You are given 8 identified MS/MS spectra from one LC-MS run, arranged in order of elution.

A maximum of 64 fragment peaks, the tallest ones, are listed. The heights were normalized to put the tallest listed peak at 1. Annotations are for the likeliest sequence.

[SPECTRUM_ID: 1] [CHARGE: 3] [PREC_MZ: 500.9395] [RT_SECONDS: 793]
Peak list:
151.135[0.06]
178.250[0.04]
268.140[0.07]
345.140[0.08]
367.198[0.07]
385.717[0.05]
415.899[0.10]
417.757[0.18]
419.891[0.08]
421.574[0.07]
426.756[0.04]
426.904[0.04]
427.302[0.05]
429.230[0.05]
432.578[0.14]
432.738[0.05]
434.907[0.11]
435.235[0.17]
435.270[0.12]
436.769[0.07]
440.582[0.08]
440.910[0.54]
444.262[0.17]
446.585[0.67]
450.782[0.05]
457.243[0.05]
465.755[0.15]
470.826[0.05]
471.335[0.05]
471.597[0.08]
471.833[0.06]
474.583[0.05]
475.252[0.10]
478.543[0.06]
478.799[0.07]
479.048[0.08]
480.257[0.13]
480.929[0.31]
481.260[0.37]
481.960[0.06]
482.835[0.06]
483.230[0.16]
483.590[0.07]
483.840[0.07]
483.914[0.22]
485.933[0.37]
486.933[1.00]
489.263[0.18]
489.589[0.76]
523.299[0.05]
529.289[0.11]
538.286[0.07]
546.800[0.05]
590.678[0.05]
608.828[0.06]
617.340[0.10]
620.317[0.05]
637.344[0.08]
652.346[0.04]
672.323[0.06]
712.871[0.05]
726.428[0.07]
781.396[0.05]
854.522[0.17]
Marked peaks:
y3 +KGY: 367.198
y4 +R: 523.299
y5 +N: 637.344
y7 2+ +HR: 465.755
y9 2+ +FR: 617.340
b2 +[Gln->pyro-Glu]-QR: 268.140
b6 2+: 432.738
y5-NH3: 620.317
y7-NH3 2+: 457.243
y9-NH3 2+: 608.828
Leading candidate: [Gln->pyro-Glu]-QRFRHRNRKGY (0.90)
Calculated mass: 1499.7970 Da; Stretches of unproven order: Q1-R2, F3-R4, H5-R6, K9-Y11

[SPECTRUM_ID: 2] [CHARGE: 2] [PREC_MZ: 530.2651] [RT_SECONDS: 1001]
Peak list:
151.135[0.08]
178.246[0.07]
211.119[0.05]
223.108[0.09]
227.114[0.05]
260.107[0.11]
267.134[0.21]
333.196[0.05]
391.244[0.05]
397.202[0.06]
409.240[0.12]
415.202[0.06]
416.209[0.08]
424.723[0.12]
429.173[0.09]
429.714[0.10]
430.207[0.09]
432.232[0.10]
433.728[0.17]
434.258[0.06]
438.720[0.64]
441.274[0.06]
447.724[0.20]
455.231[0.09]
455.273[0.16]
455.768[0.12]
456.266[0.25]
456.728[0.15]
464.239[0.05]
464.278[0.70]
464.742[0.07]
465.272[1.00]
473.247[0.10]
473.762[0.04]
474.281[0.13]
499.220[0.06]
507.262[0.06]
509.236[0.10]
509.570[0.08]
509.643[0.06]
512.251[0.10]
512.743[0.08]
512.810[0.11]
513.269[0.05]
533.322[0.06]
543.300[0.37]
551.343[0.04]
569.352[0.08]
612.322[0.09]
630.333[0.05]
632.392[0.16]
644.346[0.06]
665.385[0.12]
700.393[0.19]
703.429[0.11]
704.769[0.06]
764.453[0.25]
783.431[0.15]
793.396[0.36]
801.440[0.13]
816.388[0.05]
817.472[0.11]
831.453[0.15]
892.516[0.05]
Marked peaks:
y2 +TF: 267.134
y7: 816.388
b4: 415.202
b5 +K: 543.300
b6 +S: 630.333
b7 +Y: 793.396
b7 2+: 397.202
b8 2+ +T: 447.724
y4-H2O: 499.220
b2-NH3: 227.114
b6-H2O: 612.322
b8-H2O 2+: 438.720
internal RNGK: 456.266
Leading candidate: SRNGKSYTF (0.99)
Calculated mass: 1058.5145 Da; Stretches of unproven order: S1-R2, N3-G4

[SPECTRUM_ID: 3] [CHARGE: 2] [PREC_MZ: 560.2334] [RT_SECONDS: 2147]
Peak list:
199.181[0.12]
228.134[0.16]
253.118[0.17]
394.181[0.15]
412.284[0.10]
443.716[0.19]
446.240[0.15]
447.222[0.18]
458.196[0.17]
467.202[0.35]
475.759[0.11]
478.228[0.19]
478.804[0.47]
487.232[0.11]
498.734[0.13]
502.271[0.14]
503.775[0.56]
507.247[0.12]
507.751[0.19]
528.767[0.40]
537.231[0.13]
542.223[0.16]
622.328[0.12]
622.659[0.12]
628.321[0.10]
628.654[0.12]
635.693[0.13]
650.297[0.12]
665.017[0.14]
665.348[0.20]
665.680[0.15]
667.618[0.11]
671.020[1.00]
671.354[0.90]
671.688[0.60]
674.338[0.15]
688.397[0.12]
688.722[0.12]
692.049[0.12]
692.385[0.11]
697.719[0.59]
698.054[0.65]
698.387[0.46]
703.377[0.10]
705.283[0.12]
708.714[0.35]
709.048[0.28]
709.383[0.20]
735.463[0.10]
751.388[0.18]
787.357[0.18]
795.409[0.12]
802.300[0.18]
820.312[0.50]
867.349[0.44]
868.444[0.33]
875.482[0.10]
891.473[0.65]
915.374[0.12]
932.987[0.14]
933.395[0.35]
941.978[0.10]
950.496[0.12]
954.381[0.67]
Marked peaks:
y2 +SF: 253.118
y6: 705.283
y7 +D: 820.312
y8 +I: 933.395
y8 2+: 467.202
b8: 867.349
b9 +S: 954.381
y7-H2O: 802.300
y8-H2O 2+: 458.196
Leading candidate: GEIDAHEDSF (0.99)
Calculated mass: 1118.4516 Da; Stretches of unproven order: G1-E2, A5-D8

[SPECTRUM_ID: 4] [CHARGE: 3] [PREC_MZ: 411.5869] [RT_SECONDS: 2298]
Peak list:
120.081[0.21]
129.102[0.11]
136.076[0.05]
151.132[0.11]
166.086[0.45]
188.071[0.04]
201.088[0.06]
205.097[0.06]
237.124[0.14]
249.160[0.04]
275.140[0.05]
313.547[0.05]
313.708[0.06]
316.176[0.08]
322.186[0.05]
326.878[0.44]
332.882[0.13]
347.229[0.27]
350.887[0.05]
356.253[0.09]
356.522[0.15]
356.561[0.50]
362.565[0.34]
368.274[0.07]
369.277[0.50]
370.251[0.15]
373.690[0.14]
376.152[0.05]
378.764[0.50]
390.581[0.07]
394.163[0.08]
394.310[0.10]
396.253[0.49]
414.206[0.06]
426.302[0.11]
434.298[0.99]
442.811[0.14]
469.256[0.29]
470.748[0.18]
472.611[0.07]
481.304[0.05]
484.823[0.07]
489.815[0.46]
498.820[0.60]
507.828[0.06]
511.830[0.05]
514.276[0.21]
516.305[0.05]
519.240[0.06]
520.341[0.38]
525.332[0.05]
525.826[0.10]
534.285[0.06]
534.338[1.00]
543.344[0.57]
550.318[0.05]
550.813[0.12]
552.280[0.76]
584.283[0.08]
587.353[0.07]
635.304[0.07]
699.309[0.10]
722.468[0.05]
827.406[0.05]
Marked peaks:
y1 +F: 166.086
y2 +A: 237.124
b5 2+: 313.708
b6 2+ +I: 370.251
b7 2+ +K: 434.298
b8 2+ +E: 498.820
b9 2+ +A: 534.338
b6-NH3: 722.468
b8-H2O 2+: 489.815
b9-H2O 2+: 525.332
b9-NH3 2+: 525.826
F immonium: 120.081
Leading candidate: RRLLSIKEAF (0.99)
Calculated mass: 1231.7401 Da; Stretches of unproven order: R1-S5
Further peaks fit a co-eluting peptide: KYIKDDFRF (3+), giving y2 322.186, y3 469.256, y4 584.283, y5 699.309, y6 827.406

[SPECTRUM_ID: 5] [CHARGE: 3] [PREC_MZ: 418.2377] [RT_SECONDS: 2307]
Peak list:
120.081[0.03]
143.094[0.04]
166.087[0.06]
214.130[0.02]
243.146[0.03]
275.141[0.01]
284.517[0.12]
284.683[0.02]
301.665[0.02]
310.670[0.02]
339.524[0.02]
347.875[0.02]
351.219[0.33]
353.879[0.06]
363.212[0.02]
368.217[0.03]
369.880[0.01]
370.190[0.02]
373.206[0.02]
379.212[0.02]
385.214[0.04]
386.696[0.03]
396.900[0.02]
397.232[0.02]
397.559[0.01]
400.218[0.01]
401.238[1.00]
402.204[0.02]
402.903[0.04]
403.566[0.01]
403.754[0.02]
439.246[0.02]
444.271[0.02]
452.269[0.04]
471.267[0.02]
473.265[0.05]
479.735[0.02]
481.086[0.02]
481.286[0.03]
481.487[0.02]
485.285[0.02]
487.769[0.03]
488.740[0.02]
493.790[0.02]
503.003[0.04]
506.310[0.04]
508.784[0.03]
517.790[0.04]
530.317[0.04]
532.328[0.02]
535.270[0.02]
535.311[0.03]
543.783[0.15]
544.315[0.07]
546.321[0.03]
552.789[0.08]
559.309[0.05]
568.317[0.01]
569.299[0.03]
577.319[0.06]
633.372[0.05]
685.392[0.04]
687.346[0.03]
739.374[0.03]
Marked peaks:
y1 +F: 166.087
y4 +RPL: 532.328
y5 +T: 633.372
b2 +GR: 214.130
b4 +MK: 473.265
b5 2+ +F: 310.670
b7 2+ +TR: 439.246
b8 2+ +P: 487.769
b9 2+ +L: 544.315
b5-H2O 2+: 301.665
b9-H2O 2+: 535.311
F immonium: 120.081
Leading candidate: GRMKFTRPLF (0.90)
Calculated mass: 1251.6910 Da; Stretches of unproven order: G1-R2, M3-K4

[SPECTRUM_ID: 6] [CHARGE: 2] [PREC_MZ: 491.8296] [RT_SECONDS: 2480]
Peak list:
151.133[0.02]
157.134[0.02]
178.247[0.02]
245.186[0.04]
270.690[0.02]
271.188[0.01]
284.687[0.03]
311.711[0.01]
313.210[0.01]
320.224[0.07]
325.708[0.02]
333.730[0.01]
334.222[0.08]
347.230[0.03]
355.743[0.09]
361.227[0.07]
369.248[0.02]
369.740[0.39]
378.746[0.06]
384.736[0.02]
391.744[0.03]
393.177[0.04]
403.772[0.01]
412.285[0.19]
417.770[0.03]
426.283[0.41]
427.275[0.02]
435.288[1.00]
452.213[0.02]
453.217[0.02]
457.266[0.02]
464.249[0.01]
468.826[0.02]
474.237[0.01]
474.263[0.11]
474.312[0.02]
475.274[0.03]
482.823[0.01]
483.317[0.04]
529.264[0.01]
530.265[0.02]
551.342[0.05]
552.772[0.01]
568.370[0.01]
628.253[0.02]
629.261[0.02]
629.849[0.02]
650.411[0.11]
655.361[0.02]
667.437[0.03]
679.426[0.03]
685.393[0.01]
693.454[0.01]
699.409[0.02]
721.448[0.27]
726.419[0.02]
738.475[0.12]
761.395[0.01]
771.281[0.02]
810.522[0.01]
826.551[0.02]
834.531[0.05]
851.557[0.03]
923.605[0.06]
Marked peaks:
y2 +LI: 245.186
y8: 826.551
b2 +RR: 313.210
b5 +LAA: 568.370
b5 2+: 284.687
b6 +V: 667.437
b6 2+: 334.222
b7 +A: 738.475
b7 2+: 369.740
b8 +L: 851.557
b8 2+: 426.283
b5-NH3: 551.342
b6-NH3: 650.411
b6-NH3 2+: 325.708
b7-NH3: 721.448
b7-NH3 2+: 361.227
b8-NH3: 834.531
b8-NH3 2+: 417.770
p-H2O 2+: 482.823
p-NH3 2+: 483.317
Leading candidate: RRLAAVALI (0.99)
Calculated mass: 981.6447 Da; Stretches of unproven order: L3-A5

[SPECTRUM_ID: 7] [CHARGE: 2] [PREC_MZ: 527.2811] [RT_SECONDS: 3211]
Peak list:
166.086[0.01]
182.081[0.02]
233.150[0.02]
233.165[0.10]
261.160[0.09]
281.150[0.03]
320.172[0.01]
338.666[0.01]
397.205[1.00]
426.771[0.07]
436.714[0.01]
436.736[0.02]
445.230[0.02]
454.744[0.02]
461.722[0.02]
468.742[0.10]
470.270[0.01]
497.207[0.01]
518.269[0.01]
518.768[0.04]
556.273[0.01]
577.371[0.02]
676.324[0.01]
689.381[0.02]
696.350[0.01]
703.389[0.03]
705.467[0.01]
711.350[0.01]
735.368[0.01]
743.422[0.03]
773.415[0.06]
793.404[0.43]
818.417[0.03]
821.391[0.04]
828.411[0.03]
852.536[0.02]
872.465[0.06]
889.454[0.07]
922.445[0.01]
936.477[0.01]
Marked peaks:
y2 +YV: 281.150
y5 2+ +RMA: 320.172
y6 +G: 696.350
y7 +P: 793.404
y7 2+: 397.205
b2 +FL: 261.160
b7: 773.415
b8 +Y: 936.477
b8 2+: 468.742
y8-NH3: 889.454
y8-NH3 2+: 445.230
a2: 233.165
p-NH3 2+: 518.768
internal PGRMAY: 676.324
Leading candidate: FLPGRMAYV (0.99)
Calculated mass: 1052.5477 Da; Stretches of unproven order: F1-L2, R5-A7

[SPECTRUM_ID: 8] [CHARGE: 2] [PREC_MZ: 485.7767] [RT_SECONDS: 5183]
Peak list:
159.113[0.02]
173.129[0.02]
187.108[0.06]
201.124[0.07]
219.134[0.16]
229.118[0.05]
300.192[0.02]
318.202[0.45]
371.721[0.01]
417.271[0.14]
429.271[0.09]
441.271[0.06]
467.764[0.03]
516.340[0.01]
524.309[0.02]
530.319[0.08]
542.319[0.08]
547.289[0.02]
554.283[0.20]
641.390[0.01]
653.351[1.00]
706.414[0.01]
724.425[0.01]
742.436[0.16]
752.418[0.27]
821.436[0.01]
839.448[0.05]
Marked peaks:
y2 +SL: 219.134
y3 +V: 318.202
y4 +V: 417.271
y5 +V: 516.340
y7 +PE: 742.436
b2 +DI: 229.118
b5 +PEV: 554.283
b6 +V: 653.351
b7 +V: 752.418
b8 +S: 839.448
y3-H2O: 300.192
y7-H2O: 724.425
b8-H2O: 821.436
a2: 201.124
internal VS-CO: 159.113
internal VS: 187.108
internal PEVVV: 524.309
Leading candidate: DIPEVVVSL (0.99)
Calculated mass: 969.5383 Da; Stretches of unproven order: D1-I2, P3-E4

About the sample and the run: Organism of origin: Homo sapiens. Immunopeptidome study searching for HLA class I ligands derived from upstream open reading frames (uORFs) in malignant and benign tissues to find tumor-associated antigens. This deposit holds only benign CD34-enriched hematopoietic progenitor cells from five donors, each measured in 3 to 5 technical replicate injections. The sample: material: CD34-enriched hematopoietic progenitor cells from mobilized blood; clinical group: benign (no hematological malignancy); extract: HLA class I peptides (W6/32 immunoaffinity); method: nano-LC-MS/MS, Orbitrap Fusion Lumos, CID, positive. The samples were not digested with a protease. MS/MS fragmentation: CID.